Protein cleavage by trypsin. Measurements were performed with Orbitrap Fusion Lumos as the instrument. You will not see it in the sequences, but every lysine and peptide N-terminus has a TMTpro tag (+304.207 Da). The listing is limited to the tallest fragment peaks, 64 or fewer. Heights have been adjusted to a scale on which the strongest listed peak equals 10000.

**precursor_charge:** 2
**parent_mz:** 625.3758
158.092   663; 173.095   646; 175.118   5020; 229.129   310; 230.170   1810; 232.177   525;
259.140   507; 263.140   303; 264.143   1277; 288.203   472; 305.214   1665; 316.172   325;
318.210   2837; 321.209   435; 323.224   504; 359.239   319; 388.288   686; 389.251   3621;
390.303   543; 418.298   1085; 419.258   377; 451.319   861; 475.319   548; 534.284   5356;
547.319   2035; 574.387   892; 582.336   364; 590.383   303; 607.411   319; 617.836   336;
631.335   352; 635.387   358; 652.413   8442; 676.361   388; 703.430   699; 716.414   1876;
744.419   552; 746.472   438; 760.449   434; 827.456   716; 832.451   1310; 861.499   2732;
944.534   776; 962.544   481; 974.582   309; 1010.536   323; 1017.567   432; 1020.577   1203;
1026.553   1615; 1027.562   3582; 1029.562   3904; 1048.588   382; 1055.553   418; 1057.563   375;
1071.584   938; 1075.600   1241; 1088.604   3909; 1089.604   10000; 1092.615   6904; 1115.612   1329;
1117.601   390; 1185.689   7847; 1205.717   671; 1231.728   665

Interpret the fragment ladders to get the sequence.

The precursor at m/z 625.3758 with charge 2+ has a neutral mass of 1248.737 Da.

The y ladder begins at 19.018 (water plus a proton) and is read from the C-terminus:
y1 175.118: +156.100 = R
y2 288.203: +113.085 = L/I
y3 389.251: +101.048 = T
y5 547.319: +158.068 = possibly A + S, or G + T (order not shown)
y6 676.361: +129.042 = E
y ion 832.451: +156.090 = possibly R, or G + V (order not shown)
Remainder from the last y ion to MH+: 417.29 = L/I with the terminal +304.21

Reading from the N-terminal end, the b series starts at a proton (1.007):
b1 418.298: +417.291 = L/I with the terminal +304.21
b2 475.319: +57.021 = G
b3 574.387: +99.068 = V
b4 703.430: +129.043 = E
b5 760.449: +57.019 = G
b6 861.499: +101.050 = T
b7 962.544: +101.045 = T
The last b ion falls 269.19 short of MH+ minus water, which corresponds to possibly L/I + R (order not shown)

Matched to LGVEGTTLR, 1248.736 Da calc. The mass differences alone cannot distinguish L from I.

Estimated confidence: confident, 99%
Assignments: 175.118 = y1, 389.251 = y3, 861.499 = b6, 547.319 = y5, 305.214 = tag ion, 832.451 = y8, 418.298 = b1, 574.387 = b3, 944.534 = b7-18, 703.430 = b4, 158.092 = y1-17, 475.319 = b2, 390.303 = a1, 962.544 = b7, 288.203 = y2, 760.449 = b5, 676.361 = y6